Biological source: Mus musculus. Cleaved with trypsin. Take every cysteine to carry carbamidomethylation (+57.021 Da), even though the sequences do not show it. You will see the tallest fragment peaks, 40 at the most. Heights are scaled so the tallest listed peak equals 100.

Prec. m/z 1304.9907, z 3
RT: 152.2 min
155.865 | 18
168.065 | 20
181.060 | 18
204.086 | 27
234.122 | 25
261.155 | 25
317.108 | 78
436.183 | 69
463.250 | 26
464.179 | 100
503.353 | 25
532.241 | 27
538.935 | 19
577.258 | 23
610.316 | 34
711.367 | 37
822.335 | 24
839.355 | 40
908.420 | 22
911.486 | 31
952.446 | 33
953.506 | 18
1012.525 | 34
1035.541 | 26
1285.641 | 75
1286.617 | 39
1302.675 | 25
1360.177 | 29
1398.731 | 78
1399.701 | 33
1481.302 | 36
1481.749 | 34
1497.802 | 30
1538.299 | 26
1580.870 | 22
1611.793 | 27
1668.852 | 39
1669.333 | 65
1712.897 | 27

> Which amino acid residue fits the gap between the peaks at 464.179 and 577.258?
Between the peaks lies a gap of 113.079, matching leucine or isoleucine (L/I), for which the residue mass is 113.084.

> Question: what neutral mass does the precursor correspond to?
Mass (neutral) 3911.950 Da, computed as (m/z − 1.00728) × 3.

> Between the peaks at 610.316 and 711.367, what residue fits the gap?
Subtraction gives 101.051, which matches the residue mass of threonine (T) (101.048).

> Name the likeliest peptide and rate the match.
SDNFIDFLLEDGEHVIKVEGSAVICLTSLTFTTNK (prob. 99%)

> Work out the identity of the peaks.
[(261.155, "y2"), (463.250, "y4"), (610.316, "y5"), (711.367, "y6"), (911.486, "y8"), (1012.525, "y9"), (1285.641, "y11"), (1398.731, "y12"), (1497.802, "y13"), (1712.897, "y16"), (1302.675, "y24²⁺"), (1360.177, "y25²⁺"), (1668.852, "y30²⁺"), (317.108, "b3"), (464.179, "b4"), (577.258, "b5"), (839.355, "b7"), (952.446, "b8"), (822.335, "b7-NH3"), (436.183, "a4")]

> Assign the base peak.
That's b4 at m/z 464.179, in other words the first 4 residues (SDNF), charge 1+.